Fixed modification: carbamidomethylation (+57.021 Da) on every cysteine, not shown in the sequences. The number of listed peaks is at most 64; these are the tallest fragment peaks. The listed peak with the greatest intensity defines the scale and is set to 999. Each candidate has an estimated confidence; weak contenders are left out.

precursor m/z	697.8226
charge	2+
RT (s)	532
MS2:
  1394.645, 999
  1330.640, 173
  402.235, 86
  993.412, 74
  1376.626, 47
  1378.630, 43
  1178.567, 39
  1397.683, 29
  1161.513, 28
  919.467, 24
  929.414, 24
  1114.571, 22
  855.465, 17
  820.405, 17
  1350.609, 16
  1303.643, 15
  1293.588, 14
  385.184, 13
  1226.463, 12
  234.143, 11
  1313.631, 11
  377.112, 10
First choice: TDCVVM(+15.99)RDPASK
Confidence: 0.99
Elemental formula: C55H95N17O21S2
Calculated mass: 1393.6330 Da
Error: -1.7 ppm
Explained intensity: 79%
Backbone bonds with an ion: 7 of 11
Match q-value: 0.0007
Protein match: Heterogeneous nuclear ribonucleoproteins A2/B1 (Hnrnpa2b1, O88569)
Protein positions: 48-59
Species: Mus musculus
Termini: one end was not made by the enzyme
Residues whose order the peaks leave open: M6-D8, P9-A10, S11-K12
Annotation:
ion	m/z
y2	234.143
b3	377.112
y4	402.235
y7	820.405
y8-CH4SO	855.465
y8	919.467
b8-CH4SO	929.414
b8	993.412
y10-CH4SO	1114.571
b10	1161.513
y10	1178.567
y11	1293.588
precursor	1394.645

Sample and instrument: Taxonomy: Mus musculus. Sample details: extract: BONCAT-labelled protein enrichment (DBCO beads). enzyme=trypsin. Acquisition instrument: timsTOF Pro.